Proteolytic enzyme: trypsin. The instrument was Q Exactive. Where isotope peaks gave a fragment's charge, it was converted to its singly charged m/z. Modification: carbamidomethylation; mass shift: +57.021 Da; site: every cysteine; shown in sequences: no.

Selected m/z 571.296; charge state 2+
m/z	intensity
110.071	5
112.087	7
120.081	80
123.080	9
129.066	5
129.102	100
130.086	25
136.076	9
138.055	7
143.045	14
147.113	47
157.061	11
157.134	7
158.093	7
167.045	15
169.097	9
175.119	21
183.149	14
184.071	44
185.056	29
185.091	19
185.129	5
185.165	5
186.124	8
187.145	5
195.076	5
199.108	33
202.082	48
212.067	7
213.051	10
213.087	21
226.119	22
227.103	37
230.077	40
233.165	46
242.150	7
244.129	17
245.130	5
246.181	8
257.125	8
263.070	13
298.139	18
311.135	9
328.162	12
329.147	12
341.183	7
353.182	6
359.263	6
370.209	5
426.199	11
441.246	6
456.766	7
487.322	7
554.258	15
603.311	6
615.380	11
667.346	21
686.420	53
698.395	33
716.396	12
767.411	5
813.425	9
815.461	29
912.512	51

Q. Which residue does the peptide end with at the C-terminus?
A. Lysine, i.e. K.

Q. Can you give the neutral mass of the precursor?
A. Mass (neutral) 1140.577 Da, computed as (m/z − 1.00728) × 2.

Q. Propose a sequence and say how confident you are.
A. NDPEAQQLVK 99%

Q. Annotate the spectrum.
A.
- y1 +K, 147.113
- y2 +V, 246.181
- y3 +L, 359.263
- y4 +Q, 487.322
- y5 +Q, 615.380
- y6 +A, 686.420
- y7 +E, 815.461
- y8 +P, 912.512
- y8²⁺, 456.766
- b2 +ND, 230.077
- y1-H2O, 129.102
- y1-NH3, 130.086
- b2-H2O, 212.067
- b2-NH3, 213.051
- a2, 202.082
- int. PEA, 298.139
- int. EAQ-H2O, 311.135
- int. AQQ, 328.162
- int. EAQ, 329.147
- int. QQL, 370.209
- int. PEAQ, 426.199
- int. AQQL, 441.246
- int. PEAQQ, 554.258

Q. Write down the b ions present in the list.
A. b2.

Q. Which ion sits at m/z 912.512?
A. m/z 912.512 is due to y8, that is, the last 8 residues (PEAQQLVK), charge 1+.

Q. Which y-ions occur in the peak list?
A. y1, y2, y3, y4, y5, y6, y7 and y8.